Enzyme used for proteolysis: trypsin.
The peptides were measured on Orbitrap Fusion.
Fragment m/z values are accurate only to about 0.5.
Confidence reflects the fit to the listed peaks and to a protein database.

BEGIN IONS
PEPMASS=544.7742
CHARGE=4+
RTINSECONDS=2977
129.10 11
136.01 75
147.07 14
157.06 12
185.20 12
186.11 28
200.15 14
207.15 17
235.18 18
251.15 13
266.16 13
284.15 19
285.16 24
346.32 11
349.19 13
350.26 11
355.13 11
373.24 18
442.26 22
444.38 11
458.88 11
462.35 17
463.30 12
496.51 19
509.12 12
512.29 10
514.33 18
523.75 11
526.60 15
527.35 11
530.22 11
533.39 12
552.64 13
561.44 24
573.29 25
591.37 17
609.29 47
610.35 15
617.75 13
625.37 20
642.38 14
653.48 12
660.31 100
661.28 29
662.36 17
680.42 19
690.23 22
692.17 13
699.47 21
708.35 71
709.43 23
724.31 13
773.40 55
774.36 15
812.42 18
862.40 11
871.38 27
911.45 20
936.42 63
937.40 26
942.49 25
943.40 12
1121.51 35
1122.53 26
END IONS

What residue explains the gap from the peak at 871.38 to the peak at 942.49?
Between the peaks lies a gap of 71.11, matching alanine (A), for which the residue mass is 71.04.

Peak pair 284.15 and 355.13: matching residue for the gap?
Spacing 70.98 -> alanine (A), residue mass 71.04.

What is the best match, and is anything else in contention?
* KSYTEVYALGQYISMSAHK (0.99)

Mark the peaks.
* 660.31 = y6
* 136.01 = imm(Y)
* 708.35 = b6
* 936.42 = y8
* 773.40 = y7
* 609.29 = b5
* 1121.51 = y10
* 661.28 = y6 M+1
* 871.38 = b7
* 937.40 = y8 M+1
* 1122.53 = y10 M+1
* 573.29 = y5
* 942.49 = b8
* 561.44 = y10²⁺
* 709.43 = b6 M+1
* 442.26 = y4
* 911.45 = b16²⁺
* 284.15 = y2
* 610.35 = b5 M+1
* 774.36 = y7 M+1
* 147.07 = y1
* 617.75 = y11²⁺
* 266.16 = y2-H2O
* 943.40 = b8 M+1
* 653.48 = y12²⁺
* 355.13 = y3
* 129.10 = y1-H2O

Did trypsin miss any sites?
The missed-cleavage count is 1, with no cut after K1.

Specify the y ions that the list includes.
y1, y2, y3, y4, y5, y6, y7, y8, y10, y11 and y12.

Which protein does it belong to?
Large ribosomal subunit protein uL22c (rpl22, P56795), residues 8 to 26.